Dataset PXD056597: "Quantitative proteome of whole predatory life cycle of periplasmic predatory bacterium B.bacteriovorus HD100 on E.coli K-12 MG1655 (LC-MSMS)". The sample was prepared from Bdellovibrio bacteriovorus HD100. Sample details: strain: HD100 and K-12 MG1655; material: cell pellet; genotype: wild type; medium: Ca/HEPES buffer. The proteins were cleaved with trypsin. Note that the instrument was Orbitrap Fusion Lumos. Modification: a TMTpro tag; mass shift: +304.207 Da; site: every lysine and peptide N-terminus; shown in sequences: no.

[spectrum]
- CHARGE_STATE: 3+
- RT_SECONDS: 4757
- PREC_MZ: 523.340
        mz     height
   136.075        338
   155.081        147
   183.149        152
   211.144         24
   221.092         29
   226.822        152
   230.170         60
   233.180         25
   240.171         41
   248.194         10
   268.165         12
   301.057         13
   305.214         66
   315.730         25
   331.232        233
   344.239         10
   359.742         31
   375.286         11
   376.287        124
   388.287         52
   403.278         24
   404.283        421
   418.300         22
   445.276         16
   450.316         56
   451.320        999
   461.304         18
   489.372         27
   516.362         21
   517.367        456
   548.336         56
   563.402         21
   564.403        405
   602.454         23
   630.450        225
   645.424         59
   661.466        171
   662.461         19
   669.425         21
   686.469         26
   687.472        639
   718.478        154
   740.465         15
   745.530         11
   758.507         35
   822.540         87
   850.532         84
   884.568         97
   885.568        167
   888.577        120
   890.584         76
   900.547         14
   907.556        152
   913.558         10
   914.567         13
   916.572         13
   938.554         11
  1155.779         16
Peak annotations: [(451.320, "y1"), (687.472, "b4"), (517.367, "b2"), (404.283, "b1"), (564.403, "y2"), (136.075, "imm Y"), (331.232, "y3^2"), (630.450, "b3"), (718.478, "y4"), (907.556, "b6"), (183.149, "int PI-CO"), (155.081, "int GP"), (376.287, "a1"), (822.540, "a5"), (850.532, "b5"), (305.214, "intact tag"), (359.742, "y4^2"), (221.092, "int GY"), (489.372, "a2"), (211.144, "int PI"), (602.454, "a3"), (268.165, "int GPI"), (938.554, "y6")]
Match: VILGYGPIK 99%
Backbone bonds with an ion: 8 of 8; Protein: Uncharacterized protein (Bd2726, Q6MJP4); Order taken from the database: none